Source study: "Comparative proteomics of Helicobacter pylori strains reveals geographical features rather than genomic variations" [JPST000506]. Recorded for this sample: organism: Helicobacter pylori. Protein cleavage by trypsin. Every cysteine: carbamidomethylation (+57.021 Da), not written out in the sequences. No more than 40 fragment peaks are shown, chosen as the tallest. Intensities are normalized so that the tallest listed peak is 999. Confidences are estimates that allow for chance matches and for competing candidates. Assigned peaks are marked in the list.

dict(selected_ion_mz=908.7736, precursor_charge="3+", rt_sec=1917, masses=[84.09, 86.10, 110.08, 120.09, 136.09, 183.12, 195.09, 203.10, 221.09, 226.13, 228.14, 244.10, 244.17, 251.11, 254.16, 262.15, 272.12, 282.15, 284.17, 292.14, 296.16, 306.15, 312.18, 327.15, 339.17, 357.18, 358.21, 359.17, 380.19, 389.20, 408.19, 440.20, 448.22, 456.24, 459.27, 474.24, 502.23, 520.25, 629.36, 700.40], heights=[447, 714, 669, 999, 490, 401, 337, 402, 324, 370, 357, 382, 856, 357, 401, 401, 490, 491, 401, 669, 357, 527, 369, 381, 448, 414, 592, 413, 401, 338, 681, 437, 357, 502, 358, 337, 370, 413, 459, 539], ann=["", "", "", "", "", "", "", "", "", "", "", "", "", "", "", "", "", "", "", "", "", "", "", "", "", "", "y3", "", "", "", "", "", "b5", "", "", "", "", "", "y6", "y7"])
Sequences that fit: {"SGFVGLGYELDDGDGNLAIMASALNPK": "weak"}